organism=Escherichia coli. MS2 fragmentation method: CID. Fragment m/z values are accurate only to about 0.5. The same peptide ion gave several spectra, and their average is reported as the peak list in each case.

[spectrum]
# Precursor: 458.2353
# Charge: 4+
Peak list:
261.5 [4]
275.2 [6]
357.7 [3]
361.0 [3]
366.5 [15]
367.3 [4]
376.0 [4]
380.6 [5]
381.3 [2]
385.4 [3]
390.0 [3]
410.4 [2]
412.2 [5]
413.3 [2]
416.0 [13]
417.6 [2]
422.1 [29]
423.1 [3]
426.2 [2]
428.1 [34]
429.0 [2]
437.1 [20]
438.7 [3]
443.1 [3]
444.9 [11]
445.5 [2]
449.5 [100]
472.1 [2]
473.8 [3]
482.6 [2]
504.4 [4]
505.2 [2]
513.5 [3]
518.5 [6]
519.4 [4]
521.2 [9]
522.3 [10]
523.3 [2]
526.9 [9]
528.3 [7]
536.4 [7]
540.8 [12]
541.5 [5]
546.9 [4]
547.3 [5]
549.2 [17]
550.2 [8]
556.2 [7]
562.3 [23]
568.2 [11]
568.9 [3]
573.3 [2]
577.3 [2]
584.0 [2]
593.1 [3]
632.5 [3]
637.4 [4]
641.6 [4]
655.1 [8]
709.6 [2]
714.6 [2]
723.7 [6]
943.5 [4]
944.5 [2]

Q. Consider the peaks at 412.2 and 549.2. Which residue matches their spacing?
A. gap=137.0; residue=histidine (H); residue mass=137.1

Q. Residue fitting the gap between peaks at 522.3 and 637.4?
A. Measured gap 115.1 versus residue mass 115.0: a match to aspartate (D).

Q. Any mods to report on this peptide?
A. Yes. Modification entry: cyclisation to pyroglutamate on Q1.

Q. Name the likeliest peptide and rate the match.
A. Q[-17.0265]YHHPLAIHLDHHTK 99%

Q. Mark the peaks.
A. [(522.3, "y4+"), (637.4, "y5+"), (536.4, "y9++"), (428.1, "y11+++"), (412.2, "b3+"), (549.2, "b4+"), (416.0, "b7++"), (943.5, "b8+"), (540.8, "b9++"), (437.1, "b11+++"), (562.3, "b14+++"), (422.1, "y11-H2O+++"), (521.2, "a4+"), (413.3, "b3+ 13C"), (523.3, "y4+ 13C"), (550.2, "b4+ 13C"), (944.5, "b8+ 13C")]